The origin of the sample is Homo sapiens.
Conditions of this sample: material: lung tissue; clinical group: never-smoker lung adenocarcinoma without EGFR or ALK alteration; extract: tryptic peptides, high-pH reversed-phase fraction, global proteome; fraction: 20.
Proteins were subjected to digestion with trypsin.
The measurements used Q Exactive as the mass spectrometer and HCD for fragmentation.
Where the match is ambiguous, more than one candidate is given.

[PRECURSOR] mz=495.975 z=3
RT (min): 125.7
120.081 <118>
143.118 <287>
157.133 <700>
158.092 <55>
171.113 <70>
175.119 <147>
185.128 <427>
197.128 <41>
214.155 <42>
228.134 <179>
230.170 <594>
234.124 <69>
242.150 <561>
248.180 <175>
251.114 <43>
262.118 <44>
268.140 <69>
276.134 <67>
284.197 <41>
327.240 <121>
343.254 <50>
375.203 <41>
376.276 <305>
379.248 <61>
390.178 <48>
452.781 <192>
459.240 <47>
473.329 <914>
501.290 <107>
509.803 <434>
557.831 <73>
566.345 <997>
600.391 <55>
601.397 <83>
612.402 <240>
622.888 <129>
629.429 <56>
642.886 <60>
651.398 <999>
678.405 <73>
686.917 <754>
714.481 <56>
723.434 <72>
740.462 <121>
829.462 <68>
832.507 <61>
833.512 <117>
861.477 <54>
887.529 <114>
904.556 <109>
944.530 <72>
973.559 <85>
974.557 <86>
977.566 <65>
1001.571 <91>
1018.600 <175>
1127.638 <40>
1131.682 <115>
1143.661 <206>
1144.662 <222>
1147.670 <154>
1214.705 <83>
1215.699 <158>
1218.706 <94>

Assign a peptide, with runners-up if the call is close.
LAGIINFQRPK[+229.1629], very high

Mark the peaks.
120.081 imm(F)
143.118 internal-GI-CO
157.133 a2
171.113 internal-GI
185.128 b2
214.155 a3
228.134 internal-IN
230.170 cleaved tag
234.124 internal-NF-CO
242.150 b3
262.118 internal-NF
276.134 internal-FQ
284.197 internal-GII
375.203 internal-INF
376.276 y1
379.248 y4^2+
390.178 internal-NFQ
452.781 y5^2+
473.329 y2
501.290 y6-NH3^2+
509.803 y6^2+
557.831 y7-NH3^2+
566.345 y7^2+
612.402 y3-NH3
622.888 y8^2+
629.429 y3
642.886 y9-NH3^2+
651.398 y9^2+
678.405 y10-NH3^2+
686.917 y10^2+
740.462 y4-NH3
887.529 y5-NH3
904.556 y5
1001.571 y6-NH3
1018.600 y6
1131.682 y7

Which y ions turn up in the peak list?
y1, y2, y3, y4, y5, y6, y7, y8, y9 and y10.

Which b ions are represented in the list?
b2 and b3.

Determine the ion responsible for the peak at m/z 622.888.
m/z 622.888 corresponds to y8^2+, i.e. the last 8 residues (IINFQRPK), charge 2+.

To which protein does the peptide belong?
26S proteasome non-ATPase regulatory subunit 12 (PSMD12, O00232), residues 409 to 419.